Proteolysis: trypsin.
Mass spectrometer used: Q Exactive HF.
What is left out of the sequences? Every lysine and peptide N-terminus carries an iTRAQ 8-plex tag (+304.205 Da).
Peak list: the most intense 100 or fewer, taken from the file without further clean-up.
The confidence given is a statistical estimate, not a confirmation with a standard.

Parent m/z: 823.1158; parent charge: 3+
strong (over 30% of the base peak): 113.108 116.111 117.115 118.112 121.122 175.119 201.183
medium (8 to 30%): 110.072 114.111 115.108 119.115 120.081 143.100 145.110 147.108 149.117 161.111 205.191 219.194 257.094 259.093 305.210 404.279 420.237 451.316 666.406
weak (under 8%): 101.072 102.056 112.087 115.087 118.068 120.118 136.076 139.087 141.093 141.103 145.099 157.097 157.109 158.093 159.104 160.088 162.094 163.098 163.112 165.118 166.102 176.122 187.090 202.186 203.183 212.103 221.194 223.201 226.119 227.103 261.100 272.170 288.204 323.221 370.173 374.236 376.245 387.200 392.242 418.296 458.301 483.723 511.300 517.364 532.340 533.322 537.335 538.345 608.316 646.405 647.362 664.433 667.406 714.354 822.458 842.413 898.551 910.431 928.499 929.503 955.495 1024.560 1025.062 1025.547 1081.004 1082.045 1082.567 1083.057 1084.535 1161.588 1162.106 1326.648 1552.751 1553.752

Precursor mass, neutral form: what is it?
M = (m/z − 1.00728) × 3 = 2466.326 Da.

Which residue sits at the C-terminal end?
It is arginine (R).

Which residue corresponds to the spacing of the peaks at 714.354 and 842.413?
Subtraction gives 128.059, which matches the residue mass of glutamine (Q) (128.059).

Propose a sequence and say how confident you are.
DILLRPELEEIQVNNPDR, very high

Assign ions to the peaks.
- reporter ion, 116.11
- reporter ion, 113.11
- reporter ion, 121.12
- y1, 175.12
- reporter ion, 117.12
- reporter ion, 118.11
- reporter ion, 114.11
- b1, 420.24
- reporter ion, 119.12
- reporter ion, 115.11
- intact tag, 305.21
- imm. R-NH3, 112.09
- y17++, 1024.56
- b2, 533.32
- b3, 646.41
- y17++ 13C, 1025.06
- y1-NH3, 158.09
- imm. Q, 101.07
- y1 13C, 176.12
- y7, 842.41
- y9, 1084.54
- y3-NH3, 370.17
- y13, 1552.75
- y13 13C, 1553.75
- imm. E, 102.06
- y3, 387.20
- a1, 392.24
- y6, 714.35
- y1-H2O, 157.11
- y8, 955.50
- y11, 1326.65
- reporter ion, 120.12
- b5++, 458.30
- b5-NH3, 898.55

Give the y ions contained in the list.
y1, y3, y6, y7, y8, y9, y11, y13 and y17.

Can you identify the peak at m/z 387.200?
Peak m/z 387.200 -> y3: the last 3 residues (PDR), charge 1+.

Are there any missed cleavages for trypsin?
No, none.

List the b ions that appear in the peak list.
b1, b2, b3 and b5.